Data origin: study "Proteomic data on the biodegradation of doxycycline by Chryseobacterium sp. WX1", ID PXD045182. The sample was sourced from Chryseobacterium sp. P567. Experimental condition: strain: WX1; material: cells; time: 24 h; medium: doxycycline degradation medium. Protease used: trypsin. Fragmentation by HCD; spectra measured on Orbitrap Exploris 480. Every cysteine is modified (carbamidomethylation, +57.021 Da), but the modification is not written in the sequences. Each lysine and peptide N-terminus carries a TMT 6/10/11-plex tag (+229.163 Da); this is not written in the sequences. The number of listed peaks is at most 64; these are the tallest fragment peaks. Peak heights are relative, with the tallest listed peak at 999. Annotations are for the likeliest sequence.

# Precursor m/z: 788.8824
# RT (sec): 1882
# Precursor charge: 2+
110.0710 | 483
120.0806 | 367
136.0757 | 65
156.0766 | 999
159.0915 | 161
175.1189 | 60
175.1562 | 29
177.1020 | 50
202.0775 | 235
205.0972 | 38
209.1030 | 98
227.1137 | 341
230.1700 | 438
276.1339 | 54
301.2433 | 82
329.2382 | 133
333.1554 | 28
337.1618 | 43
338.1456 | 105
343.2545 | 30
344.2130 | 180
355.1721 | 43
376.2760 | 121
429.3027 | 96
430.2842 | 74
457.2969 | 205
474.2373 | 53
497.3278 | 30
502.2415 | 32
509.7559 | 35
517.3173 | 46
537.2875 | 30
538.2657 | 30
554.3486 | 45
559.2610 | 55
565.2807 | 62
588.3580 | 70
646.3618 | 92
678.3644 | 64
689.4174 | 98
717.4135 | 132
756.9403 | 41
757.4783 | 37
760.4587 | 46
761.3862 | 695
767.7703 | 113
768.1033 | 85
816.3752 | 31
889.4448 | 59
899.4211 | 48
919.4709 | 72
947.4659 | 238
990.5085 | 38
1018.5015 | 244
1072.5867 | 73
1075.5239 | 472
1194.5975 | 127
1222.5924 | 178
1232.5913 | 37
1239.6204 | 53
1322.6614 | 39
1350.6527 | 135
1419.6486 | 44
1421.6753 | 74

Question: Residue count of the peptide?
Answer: The peptide has 12 residues.

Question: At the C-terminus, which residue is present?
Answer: Histidine (H)

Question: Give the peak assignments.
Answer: y1 at 156.0766 | y2 at 227.1137 | y3 at 355.1721 | y4 at 502.2415 | y5 at 559.2610 | y7 at 816.3752 | b1 at 329.2382 | b2 at 430.2842 | b3 at 517.3173 | b4 at 646.3618 | b5 at 761.3862 | b6 at 947.4659 | b7 at 1018.5015 | b8 at 1075.5239 | b9 at 1222.5924 | b10 at 1350.6527 | b11 at 1421.6753 | y2-H2O at 209.1030 | y3-H2O at 337.1618 | y3-NH3 at 338.1456 | a1 at 301.2433 | a6 at 919.4709 | a7 at 990.5085 | a9 at 1194.5975 | a10 at 1322.6614 | internal-GF-CO at 177.1020 | internal-GF at 205.0972 | internal-FQ at 276.1339 | internal-GFQ at 333.1554 | imm(H) at 110.0710 | imm(F) at 120.0806 | imm(W) at 159.0915 | whole tag at 230.1700

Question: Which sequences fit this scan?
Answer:
1. VTSEDWAGFQAH: 99%

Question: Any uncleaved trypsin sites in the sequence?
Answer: No site was missed.

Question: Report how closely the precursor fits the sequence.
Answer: The m/z should be 788.8833 in theory, so the error is -1.1 ppm.

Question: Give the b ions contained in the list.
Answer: b1, b2, b3, b4, b5, b6, b7, b8, b9, b10 and b11.